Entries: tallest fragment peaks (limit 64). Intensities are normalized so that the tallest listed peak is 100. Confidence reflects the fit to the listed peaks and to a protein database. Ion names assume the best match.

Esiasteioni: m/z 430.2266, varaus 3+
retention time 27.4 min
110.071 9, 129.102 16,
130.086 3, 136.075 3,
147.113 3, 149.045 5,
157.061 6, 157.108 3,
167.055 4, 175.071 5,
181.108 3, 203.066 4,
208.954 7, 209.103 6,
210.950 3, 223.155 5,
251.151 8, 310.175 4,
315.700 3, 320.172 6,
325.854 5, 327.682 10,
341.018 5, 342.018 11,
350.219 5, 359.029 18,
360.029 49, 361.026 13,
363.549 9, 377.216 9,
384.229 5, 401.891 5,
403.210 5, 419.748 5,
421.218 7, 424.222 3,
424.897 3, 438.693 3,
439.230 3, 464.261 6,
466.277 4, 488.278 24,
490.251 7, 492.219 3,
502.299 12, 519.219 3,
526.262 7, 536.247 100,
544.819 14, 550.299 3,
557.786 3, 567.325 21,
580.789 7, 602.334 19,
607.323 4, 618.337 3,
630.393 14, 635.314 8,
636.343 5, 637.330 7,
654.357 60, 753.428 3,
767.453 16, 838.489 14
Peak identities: 129.102: y1-18, 130.086: y1-17, 136.075: immonium Y, 147.113: y1, 310.175: y2, 320.172: b2, 327.682: y5^2, 377.216: y6^2, 403.210: b3-18, 421.218: b3, 424.222: precursor-18^3, 466.277: y3, 490.251: b8^2, 519.219: b4-17, 536.247: b4, 550.299: y4-17, 567.325: y4, 607.323: a5, 635.314: b5, 636.343: y5-18, 637.330: y5-17, 654.357: y5, 753.428: y6
Proposed peptide: RYTDVSTRYK (99%)
Mass error: +0.6 ppm
Share of listed intensity explained: 45%
Bond coverage: 8 of 9
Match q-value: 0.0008
Stretches of unproven order: R1-Y2

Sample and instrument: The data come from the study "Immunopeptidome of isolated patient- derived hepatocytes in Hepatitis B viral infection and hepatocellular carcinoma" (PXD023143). Sample source (organism): Homo sapiens. The sample: extract: HLA-I bound peptides (immunoprecipitation). There was no protease digestion in this experiment. Tandem mass spectra were obtained on Orbitrap Fusion Lumos by means of HCD fragmentation.